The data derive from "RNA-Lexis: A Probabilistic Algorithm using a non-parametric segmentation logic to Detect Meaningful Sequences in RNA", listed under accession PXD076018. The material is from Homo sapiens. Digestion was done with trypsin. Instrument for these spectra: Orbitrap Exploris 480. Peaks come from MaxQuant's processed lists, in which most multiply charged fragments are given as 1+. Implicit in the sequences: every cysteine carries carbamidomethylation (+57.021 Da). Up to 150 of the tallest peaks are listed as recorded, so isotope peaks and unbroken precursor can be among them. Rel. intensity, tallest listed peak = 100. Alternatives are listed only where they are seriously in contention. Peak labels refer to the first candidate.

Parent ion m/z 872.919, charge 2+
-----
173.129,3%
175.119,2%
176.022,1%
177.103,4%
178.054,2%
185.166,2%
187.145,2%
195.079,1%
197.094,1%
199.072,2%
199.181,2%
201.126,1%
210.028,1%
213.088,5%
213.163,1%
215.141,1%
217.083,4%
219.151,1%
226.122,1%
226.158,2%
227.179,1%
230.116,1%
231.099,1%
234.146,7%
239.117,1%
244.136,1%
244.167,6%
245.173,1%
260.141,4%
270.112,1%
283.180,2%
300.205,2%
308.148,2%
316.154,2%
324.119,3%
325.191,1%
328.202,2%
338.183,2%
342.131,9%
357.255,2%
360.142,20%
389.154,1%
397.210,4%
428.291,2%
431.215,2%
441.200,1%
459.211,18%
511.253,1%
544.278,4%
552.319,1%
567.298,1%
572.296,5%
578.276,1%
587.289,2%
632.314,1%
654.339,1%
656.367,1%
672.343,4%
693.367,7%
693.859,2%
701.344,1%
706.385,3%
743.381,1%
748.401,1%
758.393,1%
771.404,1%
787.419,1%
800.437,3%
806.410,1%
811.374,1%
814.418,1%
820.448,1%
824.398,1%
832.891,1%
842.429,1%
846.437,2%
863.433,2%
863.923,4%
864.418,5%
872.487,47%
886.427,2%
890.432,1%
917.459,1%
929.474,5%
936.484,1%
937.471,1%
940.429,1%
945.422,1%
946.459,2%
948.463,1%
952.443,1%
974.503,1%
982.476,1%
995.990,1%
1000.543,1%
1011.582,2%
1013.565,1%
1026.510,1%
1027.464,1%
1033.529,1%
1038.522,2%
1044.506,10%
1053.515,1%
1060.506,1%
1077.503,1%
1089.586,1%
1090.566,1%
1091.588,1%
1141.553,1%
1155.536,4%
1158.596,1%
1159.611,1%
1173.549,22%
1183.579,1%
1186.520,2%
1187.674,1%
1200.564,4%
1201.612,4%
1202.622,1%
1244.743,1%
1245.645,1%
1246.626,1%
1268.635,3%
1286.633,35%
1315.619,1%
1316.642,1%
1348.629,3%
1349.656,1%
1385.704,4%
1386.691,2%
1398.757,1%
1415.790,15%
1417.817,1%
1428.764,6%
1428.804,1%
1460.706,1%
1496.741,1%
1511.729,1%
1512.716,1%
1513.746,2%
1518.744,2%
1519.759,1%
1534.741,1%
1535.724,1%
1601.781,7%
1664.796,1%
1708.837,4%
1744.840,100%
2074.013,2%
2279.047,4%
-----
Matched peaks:
234.146,y2 +SK
397.210,y3 +Y
544.278,y4 +F
672.343,y5 +Q
800.437,y6 +K
929.474,y7 +E
1044.506,y8 +D
1173.549,y9 +E
1286.633,y10 +I
1385.704,y11 +V
1601.781,y13 +SE
231.099,b2 +[+42.0106]-TS
360.142,b3 +E
459.211,b4 +V
572.296,b5 +I
701.344,b6 +E
1348.629,b11
1155.536,y9-H2O
578.276,y9-H2O^2+
1496.741,y12-H2O
213.088,b2-H2O
342.131,b3-H2O
441.200,b4-H2O
431.215,a4
863.923,precursor-H2O^2+
1744.840,precursor
185.166,VI-CO internal
199.072,SE-H2O internal
213.163,VI internal
217.083,SE internal
316.154,SEV internal
567.298,KQFY internal
864.418,precursor-H2O^2+ isotope
Ranked matches:
- [+42.0106]-TSEVIEDEKQFYSK (secure, 99%)
PTMs: acetylation on the N-terminus | Calculated mass: 1743.8203 Da | From protein: N-terminal Xaa-Pro-Lys N-methyltransferase 1 (NTMT1, Q9BV86) | Neutral mass: 1743.823 Da | Order not fixed by the main ion series: S13-K14